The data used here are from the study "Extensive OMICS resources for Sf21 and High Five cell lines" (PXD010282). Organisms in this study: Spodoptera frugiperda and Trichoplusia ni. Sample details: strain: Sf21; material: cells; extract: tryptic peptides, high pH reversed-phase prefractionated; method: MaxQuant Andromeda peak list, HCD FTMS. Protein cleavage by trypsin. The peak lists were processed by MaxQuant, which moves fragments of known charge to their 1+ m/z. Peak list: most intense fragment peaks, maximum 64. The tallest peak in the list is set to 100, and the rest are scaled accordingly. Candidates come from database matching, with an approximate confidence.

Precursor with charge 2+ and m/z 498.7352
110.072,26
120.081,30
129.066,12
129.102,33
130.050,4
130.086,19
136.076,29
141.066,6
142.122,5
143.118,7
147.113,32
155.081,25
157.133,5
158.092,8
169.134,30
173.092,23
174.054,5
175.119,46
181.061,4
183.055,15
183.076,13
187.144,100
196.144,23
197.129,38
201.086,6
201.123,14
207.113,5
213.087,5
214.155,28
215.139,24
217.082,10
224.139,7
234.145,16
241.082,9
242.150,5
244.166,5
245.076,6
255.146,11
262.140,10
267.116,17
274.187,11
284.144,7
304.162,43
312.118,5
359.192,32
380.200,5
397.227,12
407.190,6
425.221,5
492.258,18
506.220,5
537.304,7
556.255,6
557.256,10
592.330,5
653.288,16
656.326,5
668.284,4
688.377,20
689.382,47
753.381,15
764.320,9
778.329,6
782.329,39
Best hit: TIEFSDER
Match probability: 99%
Mods: none | Elemental formula: C42H65N11O17 | Intensity explained: 34% | Backbone bonds with an ion: 5 of 7 | Neutral mass: 995.456 Da
Ion assignments:
* 175.119 = y1
* 304.162 = y2
* 506.220 = y4
* 653.288 = y5
* 782.329 = y6
* 215.139 = b2
* 158.092 = y1-17
* 764.320 = y6-18
* 197.129 = b2-18
* 187.144 = a2
* 120.081 = imm F